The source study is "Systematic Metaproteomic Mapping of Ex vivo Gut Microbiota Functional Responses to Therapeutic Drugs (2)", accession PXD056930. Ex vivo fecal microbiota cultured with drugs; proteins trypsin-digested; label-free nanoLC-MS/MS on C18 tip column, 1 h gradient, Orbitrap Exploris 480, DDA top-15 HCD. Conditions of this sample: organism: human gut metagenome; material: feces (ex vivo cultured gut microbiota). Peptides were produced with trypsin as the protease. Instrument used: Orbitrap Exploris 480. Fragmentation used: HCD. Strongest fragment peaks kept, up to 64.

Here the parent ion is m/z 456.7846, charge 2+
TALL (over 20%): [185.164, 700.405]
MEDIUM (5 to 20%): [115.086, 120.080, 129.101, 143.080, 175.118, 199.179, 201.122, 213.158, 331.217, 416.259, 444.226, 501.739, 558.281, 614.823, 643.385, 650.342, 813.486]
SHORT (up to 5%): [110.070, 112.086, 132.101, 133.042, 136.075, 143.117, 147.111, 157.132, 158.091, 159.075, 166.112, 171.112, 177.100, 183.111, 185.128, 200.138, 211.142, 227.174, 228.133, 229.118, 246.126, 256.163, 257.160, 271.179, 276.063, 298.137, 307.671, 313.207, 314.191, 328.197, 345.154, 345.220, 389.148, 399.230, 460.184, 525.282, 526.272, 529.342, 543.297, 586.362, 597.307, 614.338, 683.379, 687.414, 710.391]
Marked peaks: 112.086 imm R-NH3 | 143.117 internal-IG-CO | 157.132 internal-LA-CO | 158.091 y_1-NH3+ | 171.112 internal-IG | 175.118 y_1+ | 185.128 internal-LA | 185.164 a_2+ | 213.158 b_2+ | 228.133 internal-IGG | 328.197 y_3-NH3+ | 345.220 y_3+ | 399.230 y_4-NH3+ | 416.259 y_4+ | 529.342 y_5+ | 586.362 y_6+ | 643.385 y_7+ | 683.379 y_8-NH3+ | 700.405 y_8+ | 813.486 y_9+
Peptide matches: {"VIGGGLAGLR": "99%"}
PTMs: none | Precursor error: -0.7 ppm | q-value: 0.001 | Observed mass: 911.555 Da | Termini: one end was not made by the enzyme